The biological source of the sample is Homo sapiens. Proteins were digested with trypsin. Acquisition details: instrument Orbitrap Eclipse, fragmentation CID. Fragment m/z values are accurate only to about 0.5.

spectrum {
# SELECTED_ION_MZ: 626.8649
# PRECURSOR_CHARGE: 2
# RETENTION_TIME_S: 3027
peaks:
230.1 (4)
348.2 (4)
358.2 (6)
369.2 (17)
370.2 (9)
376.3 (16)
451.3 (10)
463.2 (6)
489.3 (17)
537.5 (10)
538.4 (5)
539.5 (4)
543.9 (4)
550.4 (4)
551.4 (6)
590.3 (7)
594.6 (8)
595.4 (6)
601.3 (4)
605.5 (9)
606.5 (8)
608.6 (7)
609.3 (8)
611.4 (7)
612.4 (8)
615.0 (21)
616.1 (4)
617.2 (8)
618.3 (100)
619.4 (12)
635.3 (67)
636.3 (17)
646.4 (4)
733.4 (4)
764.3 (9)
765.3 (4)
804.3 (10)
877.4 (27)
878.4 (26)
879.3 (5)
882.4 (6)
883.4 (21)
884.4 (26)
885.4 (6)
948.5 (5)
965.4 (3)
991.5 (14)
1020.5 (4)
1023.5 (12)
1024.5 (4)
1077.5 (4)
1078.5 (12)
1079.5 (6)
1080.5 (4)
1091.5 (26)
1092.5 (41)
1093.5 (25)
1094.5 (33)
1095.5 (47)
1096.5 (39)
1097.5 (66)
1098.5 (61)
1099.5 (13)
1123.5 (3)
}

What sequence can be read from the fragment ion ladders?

The precursor, m/z 626.8649 with charge state 2+, has neutral mass 1251.715 Da.

y series read C-terminus first; origin at water plus a proton (19.018):
y(n) 635.3: +616.3 = an open gap
y(n) 764.3: +129.0 = E
y(n) 877.4: +113.1 = L/I
Whole peptide (MH+) minus the last y ion: 375.3 = A with the terminal +304.21

b series | from N-terminus | start H+ (1.007):
b1 376.3: +375.3 = A with the terminal +304.21
b2 489.3: +113.0 = L/I
b(n) 991.5: +502.2 = an open gap
b(n) 1078.5: +87.0 = S
MH+ - H2O - last b ion: 156.2 = R

From b 991.5, y 635.3 and the neutral mass: 373.1 = an open gap

What the steps support is (+304.21)-ALE<gap 373.1>SR; they leave the rest open. Leu and Ile weigh the same, so both are written L.

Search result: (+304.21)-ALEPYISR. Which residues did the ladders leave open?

Gap 373.1 -> PYI (373.200)
Whole peptide: calculated 1251.715 Da, measured 1251.715.

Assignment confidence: very strong
Annotated peaks: 348.2 [a1], 358.2 [y3-NH3], 376.3 [b1], 489.3 [b2], 590.3 [a3], 601.3 [b3-NH3], 617.2 [y5-H2O], 635.3 [y5], 636.3 [y5 isotope], 764.3 [y6], 765.3 [y6 isotope], 877.4 [y7], 991.5 [b6], 1078.5 [b7], 1079.5 [b7 isotope]